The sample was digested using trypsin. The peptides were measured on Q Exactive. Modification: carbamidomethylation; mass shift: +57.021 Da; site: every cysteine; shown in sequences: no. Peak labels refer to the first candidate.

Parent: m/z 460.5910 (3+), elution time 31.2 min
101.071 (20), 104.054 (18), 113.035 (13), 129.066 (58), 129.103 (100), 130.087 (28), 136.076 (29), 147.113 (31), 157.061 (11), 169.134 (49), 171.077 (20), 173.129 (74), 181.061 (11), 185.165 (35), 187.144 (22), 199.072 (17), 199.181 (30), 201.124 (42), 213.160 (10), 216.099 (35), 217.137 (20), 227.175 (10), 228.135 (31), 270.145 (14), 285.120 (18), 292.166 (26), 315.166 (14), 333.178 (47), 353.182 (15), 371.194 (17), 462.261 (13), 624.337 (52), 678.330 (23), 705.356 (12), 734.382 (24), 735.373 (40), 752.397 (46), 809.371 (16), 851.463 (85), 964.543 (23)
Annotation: 147.113 y1, 333.178 y3, 624.337 y5, 752.397 y6, 851.463 y7, 964.543 y8, 216.099 b2, 129.103 y1-H2O, 130.087 y1-NH3, 315.166 y3-H2O, 734.382 y6-H2O, 735.373 y6-NH3, 199.072 b2-NH3, 285.120 b3-H2O, 173.129 internal-SL-CO, 185.165 internal-IV-CO, 199.181 internal-LI-CO, 201.124 internal-SL, 213.160 internal-IV, 227.175 internal-LI, 228.135 internal-VQ, 292.166 internal-YK, 101.071 immonium Q, 136.076 immonium Y
Hits:
1. TNSLIVQYKGEK, probability 99%
Mods: none; Molecular formula: C61H102N16O20; Mass error: +4.0 ppm; Intensity explained: 72%; Bonds covered: 7 of 11; Measured neutral mass: 1378.751 Da